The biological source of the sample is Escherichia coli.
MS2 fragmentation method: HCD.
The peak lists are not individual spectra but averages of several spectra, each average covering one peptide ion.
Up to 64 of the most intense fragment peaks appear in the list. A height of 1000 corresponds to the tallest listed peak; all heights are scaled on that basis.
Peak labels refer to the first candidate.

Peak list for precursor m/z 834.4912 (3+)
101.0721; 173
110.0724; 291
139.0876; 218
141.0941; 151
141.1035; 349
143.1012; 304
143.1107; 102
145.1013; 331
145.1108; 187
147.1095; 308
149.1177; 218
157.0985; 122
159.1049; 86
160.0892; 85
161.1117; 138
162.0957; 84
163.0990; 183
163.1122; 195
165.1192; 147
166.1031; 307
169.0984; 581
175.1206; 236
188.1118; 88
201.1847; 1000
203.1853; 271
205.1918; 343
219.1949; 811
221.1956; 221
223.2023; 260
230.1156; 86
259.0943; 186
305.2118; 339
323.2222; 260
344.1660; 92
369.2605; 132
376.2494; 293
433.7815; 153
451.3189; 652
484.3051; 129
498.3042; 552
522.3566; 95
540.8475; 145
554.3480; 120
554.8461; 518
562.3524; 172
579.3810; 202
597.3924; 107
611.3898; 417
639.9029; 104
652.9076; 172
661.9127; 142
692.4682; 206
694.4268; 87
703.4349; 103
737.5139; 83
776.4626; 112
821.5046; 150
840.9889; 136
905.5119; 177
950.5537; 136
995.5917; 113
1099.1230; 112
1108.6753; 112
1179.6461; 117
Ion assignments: y1 at 451.32, y2 at 579.38, y3 at 692.47, y4 at 821.50, y5 at 950.55, y7 at 1179.65, b1 at 737.51, b1++ at 369.26, b2++ at 433.78, b3 at 995.59, b3++ at 498.30, b4 at 1108.68, b4++ at 554.85, b5++ at 611.39, b6++ at 661.91, b8++ at 776.46, b9++ at 840.99, b10++ at 905.51, y2-NH3 at 562.35, b6-H2O++ at 652.91, b7-H2O++ at 703.43, immonium Q at 101.07, intact tag at 305.21
Best match: (itraq8)-K(itraq8)EELLTTQEELQK(itraq8) (confidence 99%)
Molecular formula: C89[13C]21H189N26[15N]3O35
Calculated monoisotopic mass: 2500.4516 Da
Explained intensity: 35%
From protein: Transcription termination factor Rho (rho, P0AG30)
Order not shown by the fragments: T7-Q8